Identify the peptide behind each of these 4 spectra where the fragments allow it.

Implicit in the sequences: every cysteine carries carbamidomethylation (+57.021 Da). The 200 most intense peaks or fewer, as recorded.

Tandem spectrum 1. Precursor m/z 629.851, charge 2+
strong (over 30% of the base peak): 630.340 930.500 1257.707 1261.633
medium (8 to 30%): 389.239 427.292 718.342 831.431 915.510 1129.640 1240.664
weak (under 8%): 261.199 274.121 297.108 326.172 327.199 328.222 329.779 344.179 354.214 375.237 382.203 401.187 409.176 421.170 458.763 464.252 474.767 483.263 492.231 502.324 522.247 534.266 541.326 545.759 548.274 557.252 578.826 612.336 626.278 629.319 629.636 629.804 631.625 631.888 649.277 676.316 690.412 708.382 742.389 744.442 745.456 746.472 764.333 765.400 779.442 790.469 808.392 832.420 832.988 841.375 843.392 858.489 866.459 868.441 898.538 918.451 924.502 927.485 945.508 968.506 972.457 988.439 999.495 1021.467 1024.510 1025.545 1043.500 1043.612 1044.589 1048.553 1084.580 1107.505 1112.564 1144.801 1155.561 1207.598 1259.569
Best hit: EK(hib)GNEILELK (tentative)
Precursor neutral mass: 1257.687 Da
Peak assignments:
y3: 389.239
y4: 502.324
y6: 744.442
y7: 858.489
y8: 915.510
y9: 1129.640
b2: 344.179
b8: 999.495
b9: 1112.564
b2-H2O: 326.172
b5-H2O: 626.278
b9-NH3++: 548.274
a9: 1084.580

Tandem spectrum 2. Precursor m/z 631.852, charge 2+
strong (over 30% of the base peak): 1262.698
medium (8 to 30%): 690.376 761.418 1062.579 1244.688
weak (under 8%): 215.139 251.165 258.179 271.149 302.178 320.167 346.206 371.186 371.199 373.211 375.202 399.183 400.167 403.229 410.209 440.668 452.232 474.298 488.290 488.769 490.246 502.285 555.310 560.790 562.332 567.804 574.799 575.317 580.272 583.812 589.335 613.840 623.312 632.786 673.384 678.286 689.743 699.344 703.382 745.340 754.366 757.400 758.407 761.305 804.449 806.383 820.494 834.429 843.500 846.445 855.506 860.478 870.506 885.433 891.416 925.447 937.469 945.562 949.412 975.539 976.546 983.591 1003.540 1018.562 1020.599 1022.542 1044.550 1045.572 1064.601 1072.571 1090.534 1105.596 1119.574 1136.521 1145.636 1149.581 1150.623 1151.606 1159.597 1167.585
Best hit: LSSK(hib)ATTLAER (good)
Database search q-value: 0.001
Protein: Serpin H1 (Serpinh1, P19324)
Protein positions: 35-45
Precursor neutral mass: 1261.689 Da
Order taken from the database: A9-R11
Peak assignments:
y3: 375.202
y4: 488.290
y5: 589.335
y6: 690.376
y7: 761.418
y8: 975.539
y9: 1062.579
y10++: 575.317
b4: 502.285
y9-NH3: 1045.572
b5-H2O: 555.310
b7-H2O: 757.400
b7-NH3: 758.407
b8-H2O: 870.506
precursor: 1262.698
int SK(hib)A: 373.211
y8 M+1: 976.546

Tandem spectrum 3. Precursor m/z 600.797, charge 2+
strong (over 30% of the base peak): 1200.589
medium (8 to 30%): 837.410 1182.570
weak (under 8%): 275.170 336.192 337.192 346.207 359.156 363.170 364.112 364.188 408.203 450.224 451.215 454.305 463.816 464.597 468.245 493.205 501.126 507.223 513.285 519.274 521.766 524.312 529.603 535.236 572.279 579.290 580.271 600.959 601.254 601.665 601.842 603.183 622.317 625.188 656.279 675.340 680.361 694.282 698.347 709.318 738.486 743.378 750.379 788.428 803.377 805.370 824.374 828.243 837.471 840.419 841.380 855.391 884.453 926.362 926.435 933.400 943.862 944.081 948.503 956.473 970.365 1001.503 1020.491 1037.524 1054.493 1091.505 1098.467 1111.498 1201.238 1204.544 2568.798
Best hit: YK(lac)SQFEAQK (good)
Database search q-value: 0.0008
Protein: Isocitrate dehydrogenase [NADP] cytoplasmic (Idh1, O88844)
Protein positions: 235-243
Precursor neutral mass: 1199.579 Da
Order taken from the database: F5-E6
Peak assignments:
y2: 275.170
y3: 346.207
y5: 622.317
y6: 750.379
y7: 837.410
y8: 1037.524
y8++: 519.274
b2: 364.188
b3: 451.215
b6: 855.391
b7: 926.435
b8: 1054.493
y8-NH3: 1020.491
b5-NH3: 709.318
a2: 336.192
precursor: 1200.589

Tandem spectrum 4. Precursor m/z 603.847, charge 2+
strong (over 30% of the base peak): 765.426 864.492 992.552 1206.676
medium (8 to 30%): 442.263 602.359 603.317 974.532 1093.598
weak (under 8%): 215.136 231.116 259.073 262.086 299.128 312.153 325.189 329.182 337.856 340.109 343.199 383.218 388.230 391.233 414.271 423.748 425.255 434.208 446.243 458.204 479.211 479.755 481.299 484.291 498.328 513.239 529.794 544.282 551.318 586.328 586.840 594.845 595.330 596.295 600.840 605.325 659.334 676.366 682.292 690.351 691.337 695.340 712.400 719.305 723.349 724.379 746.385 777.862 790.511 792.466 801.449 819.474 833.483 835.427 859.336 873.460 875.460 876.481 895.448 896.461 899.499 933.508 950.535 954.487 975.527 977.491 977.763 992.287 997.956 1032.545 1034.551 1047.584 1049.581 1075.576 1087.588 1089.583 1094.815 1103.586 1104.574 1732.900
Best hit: LTQVYK(hib)NVR (good)
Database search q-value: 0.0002
Protein: Proteasome activator complex subunit 4 (Psme4, Q5SSW2)
Protein positions: 1494-1502
Precursor neutral mass: 1205.679 Da
Order taken from the database: Y5-K6, V8-R9
Peak assignments:
y3: 388.230
y5: 765.426
y5++: 383.218
y6: 864.492
y7: 992.552
y8: 1093.598
b2: 215.136
b3: 343.199
b4: 442.263
b6: 819.474
b7: 933.508
y8-H2O: 1075.576
b3-H2O: 325.189
b6-H2O: 801.449
a4: 414.271
precursor-H2O++: 594.845
precursor-NH3++: 595.330
precursor: 1206.676
int K(hib)N: 329.182
int QVYK(hib): 605.325

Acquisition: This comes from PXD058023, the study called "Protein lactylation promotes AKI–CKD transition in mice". The sample was prepared from Mus musculus. The sample was digested using trypsin. Mass spectrometer used: timsTOF Pro. Charge deconvolution was applied to those fragments whose charge was readable.